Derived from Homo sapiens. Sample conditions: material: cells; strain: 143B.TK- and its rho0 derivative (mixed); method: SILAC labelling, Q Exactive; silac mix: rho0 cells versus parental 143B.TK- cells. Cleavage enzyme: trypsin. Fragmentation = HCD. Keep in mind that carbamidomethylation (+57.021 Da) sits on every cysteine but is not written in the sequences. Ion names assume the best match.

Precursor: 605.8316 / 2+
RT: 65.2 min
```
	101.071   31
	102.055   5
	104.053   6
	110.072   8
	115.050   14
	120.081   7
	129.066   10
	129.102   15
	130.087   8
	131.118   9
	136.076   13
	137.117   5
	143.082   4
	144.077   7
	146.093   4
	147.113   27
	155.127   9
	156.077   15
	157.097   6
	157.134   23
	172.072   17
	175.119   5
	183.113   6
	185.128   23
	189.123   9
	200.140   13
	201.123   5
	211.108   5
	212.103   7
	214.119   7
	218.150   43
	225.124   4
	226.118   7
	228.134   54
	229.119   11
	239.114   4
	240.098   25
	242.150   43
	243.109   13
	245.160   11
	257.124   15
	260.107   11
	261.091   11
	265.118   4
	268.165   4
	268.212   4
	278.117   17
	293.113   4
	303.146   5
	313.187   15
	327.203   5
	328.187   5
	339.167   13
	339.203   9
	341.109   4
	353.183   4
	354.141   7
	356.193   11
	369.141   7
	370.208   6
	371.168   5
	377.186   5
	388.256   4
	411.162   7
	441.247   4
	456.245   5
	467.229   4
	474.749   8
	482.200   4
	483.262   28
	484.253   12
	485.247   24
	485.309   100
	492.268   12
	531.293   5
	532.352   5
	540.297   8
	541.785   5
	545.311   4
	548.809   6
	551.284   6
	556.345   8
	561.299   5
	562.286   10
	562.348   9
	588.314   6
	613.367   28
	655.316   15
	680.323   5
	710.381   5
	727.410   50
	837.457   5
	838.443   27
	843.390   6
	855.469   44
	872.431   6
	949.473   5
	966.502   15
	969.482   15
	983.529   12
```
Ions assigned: 147.113: y1 +K, 218.150: y2 +A, 388.256: y4 +GI, 485.309: y5 +P, 556.345: y6 +A, 613.367: y7 +G, 727.410: y8 +N, 855.469: y9 +Q, 983.529: y10 +Q, 492.268: y10²⁺, 548.809: y11²⁺ +L, 115.050: b1 +(+43.01)-A, 228.134: b2 +L, 356.193: b3 +Q, 484.253: b4 +Q, 655.316: b6 +NG, 129.102: y1-H2O, 130.087: y1-NH3, 201.123: y2-NH3, 710.381: y8-NH3, 838.443: y9-NH3, 966.502: y10-NH3, 540.297: y11-NH3²⁺, 339.167: b3-NH3, 467.229: b4-NH3, 200.140: a2, 129.066: GA internal, 144.077: NG-CO internal, 157.134: IA-CO internal, 172.072: NG internal, 185.128: IA internal, 226.118: GAP internal, 242.150: LQ internal, 243.109: QN internal, 257.124: QQ internal, 268.165: PGI internal, 339.203: APGI internal, 370.208: LQQ internal, 371.168: QQN internal, 101.071: imm(Q)
Candidates:
1. (+43.01)-ALQQNGAPGIAK, 0.99
PTMs: carbamylation on the N-terminus; Precursor error: +1.7 ppm; Intensity explained: 62%; Cleavages seen: 10 of 11; From protein: Very long chain fatty acid elongase 1 (ELOVL1, Q9BW60); Protein positions: 264-275; Stretches of unproven order: G9-I10